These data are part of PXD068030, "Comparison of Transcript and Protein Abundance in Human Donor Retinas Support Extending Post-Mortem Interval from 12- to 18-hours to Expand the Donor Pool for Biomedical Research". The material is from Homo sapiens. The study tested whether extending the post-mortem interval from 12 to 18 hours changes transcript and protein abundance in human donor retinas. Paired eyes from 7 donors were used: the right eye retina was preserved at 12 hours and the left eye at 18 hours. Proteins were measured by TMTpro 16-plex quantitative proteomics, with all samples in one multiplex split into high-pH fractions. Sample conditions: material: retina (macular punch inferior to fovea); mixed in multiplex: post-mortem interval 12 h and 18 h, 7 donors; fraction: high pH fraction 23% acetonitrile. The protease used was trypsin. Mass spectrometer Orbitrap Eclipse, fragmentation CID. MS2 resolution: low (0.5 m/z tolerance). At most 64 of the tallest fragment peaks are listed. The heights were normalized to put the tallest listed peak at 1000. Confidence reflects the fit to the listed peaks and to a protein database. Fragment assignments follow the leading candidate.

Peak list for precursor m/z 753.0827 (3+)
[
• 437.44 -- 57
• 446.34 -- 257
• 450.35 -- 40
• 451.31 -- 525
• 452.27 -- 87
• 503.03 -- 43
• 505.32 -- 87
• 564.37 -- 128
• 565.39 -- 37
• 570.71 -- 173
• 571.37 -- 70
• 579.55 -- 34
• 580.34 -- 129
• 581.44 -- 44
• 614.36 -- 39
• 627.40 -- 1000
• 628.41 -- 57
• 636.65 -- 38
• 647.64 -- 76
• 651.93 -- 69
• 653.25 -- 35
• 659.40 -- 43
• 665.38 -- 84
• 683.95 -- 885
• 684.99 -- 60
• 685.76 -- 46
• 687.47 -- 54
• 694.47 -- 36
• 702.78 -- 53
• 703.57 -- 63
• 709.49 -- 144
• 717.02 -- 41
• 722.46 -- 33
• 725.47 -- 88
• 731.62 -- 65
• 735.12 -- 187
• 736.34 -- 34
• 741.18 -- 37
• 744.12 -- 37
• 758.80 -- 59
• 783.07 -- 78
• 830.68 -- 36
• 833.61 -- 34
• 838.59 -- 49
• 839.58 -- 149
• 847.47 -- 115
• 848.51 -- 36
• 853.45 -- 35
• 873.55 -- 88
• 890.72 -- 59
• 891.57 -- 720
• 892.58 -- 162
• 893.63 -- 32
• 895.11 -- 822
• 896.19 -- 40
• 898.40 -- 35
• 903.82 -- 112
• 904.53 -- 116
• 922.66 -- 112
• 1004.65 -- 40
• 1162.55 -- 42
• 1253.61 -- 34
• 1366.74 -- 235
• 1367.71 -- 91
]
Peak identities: 451.31 is y1+ +K(+304.21) | 564.37 is y2+ +L | 665.38 is y3+ +T | 891.57 is y5+ +PE | 446.34 is y5++ | 1004.65 is y6+ +L | 505.32 is b6++ | 570.71 is b7++ +M | 1253.61 is b8+ +L | 627.40 is b8++ | 1366.74 is b9+ +L | 683.95 is b9++ | 847.47 is b12++ +PET | 873.55 is y5-H2O+ | 895.11 is b13-H2O++ | 903.82 is y13++ or b13++ | 565.39 is y2+ isotope | 892.58 is y5+ isotope | 1367.71 is b9+ isotope
Assignment: (+304.21)-M(+15.99)EEVEAMLLPETLK(+304.21)
Estimated confidence: leaning
Could also be: (+304.21)-MEEVEAM(+15.99)LLPETLK(+304.21) - doubtful
The site of the modification is ambiguous.